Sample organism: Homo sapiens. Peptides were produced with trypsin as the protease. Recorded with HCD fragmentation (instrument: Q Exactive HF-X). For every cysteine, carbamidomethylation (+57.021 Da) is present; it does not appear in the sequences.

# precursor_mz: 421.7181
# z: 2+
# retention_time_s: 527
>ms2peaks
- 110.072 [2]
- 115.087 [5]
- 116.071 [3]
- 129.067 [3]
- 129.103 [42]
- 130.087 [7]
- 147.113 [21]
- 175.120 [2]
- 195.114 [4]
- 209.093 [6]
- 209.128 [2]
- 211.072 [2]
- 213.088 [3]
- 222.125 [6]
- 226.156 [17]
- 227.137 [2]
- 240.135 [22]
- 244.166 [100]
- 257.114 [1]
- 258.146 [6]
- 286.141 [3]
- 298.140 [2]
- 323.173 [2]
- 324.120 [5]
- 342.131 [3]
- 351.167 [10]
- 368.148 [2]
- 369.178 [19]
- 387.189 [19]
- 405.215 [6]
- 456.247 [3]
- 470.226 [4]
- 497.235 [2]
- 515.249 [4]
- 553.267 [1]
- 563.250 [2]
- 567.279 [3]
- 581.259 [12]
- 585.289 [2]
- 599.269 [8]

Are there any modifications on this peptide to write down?
No, none to report.

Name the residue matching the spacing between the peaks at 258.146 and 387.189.
The residue mass of glutamate (E) is 129.043, which matches the gap of 129.043.

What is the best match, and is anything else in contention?
1. EKEPDPK (0.95)

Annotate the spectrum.
129.103	y1-H2O
130.087	y1-NH3
147.113	y1
213.088	int(PD)
226.156	y2-H2O
227.137	y2-NH3
240.135	b2-H2O
244.166	y2
258.146	b2
324.120	int(EPD-H2O)
342.131	int(EPD)
369.178	b3-H2O
387.189	b3
456.247	y4
470.226	int(KEPD)
567.279	y5-H2O
581.259	b5-H2O
585.289	y5
599.269	b5

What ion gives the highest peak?
m/z 244.166 is identified as y2, representing the last 2 residues (PK), charge 1+.

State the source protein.
Interferon regulatory factor 1 (IRF1, P10914), residues 69 to 75.

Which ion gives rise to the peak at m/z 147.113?
Ion: y1. m/z: 147.113. Corresponds to the last residue (K), charge 1+.

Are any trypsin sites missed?
Number missed: 1, directly after K2.